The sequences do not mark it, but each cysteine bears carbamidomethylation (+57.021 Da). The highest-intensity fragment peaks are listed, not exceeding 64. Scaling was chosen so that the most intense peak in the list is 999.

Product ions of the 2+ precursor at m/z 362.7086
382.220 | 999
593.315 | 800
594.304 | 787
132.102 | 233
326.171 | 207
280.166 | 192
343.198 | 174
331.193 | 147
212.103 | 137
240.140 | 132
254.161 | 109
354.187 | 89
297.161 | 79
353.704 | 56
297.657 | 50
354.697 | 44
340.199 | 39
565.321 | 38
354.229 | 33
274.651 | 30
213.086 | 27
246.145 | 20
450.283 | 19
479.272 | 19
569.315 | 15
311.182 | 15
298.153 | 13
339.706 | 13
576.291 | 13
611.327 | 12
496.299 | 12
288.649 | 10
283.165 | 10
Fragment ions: 132.102 (y1+); 246.145 (y2+); 343.198 (y3+); 254.161 (b2+); 311.182 (b3+); 382.220 (b4+); 479.272 (b5+); 240.140 (b5++); 593.315 (b6+); 297.161 (b6++); 326.171 (y3-NH3+); 576.291 (b6-NH3+); 288.649 (b6-NH3++); 565.321 (a6+); 353.704 (parent-H2O++); 212.103 (internal PN)
Peptide candidates:
1) RPGAPNL [0.99]
Modifications: none
Molecular formula: C31H53N11O9
Calculated monoisotopic mass: 723.4028 Da
Error: -0.2 ppm

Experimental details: Experimental condition: run type: standard. MS/MS fragmentation: HCD. Source: synthetic peptides.